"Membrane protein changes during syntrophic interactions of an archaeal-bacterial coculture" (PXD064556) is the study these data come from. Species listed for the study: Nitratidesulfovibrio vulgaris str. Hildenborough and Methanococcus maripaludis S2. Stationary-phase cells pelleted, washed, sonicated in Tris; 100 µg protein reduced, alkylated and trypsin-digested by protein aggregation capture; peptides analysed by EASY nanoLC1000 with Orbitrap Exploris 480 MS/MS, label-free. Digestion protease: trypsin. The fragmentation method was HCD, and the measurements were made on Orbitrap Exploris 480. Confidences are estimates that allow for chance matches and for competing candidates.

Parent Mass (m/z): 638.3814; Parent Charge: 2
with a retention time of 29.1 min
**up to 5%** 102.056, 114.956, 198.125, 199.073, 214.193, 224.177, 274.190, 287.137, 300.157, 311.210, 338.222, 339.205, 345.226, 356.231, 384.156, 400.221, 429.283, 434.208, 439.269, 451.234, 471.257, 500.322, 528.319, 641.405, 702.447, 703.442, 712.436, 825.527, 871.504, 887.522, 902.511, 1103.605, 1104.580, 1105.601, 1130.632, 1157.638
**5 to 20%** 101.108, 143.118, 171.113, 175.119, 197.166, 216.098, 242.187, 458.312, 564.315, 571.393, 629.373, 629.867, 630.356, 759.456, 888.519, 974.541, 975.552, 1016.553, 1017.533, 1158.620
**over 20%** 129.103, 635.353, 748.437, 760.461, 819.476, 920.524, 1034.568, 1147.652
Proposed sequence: KINTALALFER (prob. 99%)
Modifications: none | Monoisotopic mass: 1274.7347 Da | Error: +10.6 ppm | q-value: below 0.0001 | Neutral mass: 1274.748 Da
Peak labels:
101.11 → a1
102.06 → imm E
175.12 → y1
214.19 → a2
216.10 → int. NT
224.18 → b2-H2O
242.19 → b2
287.14 → y2-NH3
338.22 → b3-H2O
339.21 → b3-NH3
356.23 → b3
400.22 → int. INTA
434.21 → y3-NH3
439.27 → b4-H2O
451.23 → y3
500.32 → a5
528.32 → b5
564.32 → y4
629.37 → prec-H2O++
629.87 → prec-NH3++
635.35 → y5
641.41 → b6
712.44 → b7
748.44 → y6
819.48 → y7
825.53 → b8
902.51 → y8-H2O
920.52 → y8
1016.55 → y9-H2O
1017.53 → y9-NH3
1034.57 → y9
1130.63 → y10-NH3
1147.65 → y10
Likely co-fragmented peptide: GLESQGMILAVR/2 at m/z 637.35, with b2 171.11, y2 274.19, b3 300.16, y3 345.23, y4 458.31, y5 571.39, y7 759.46, y8 887.52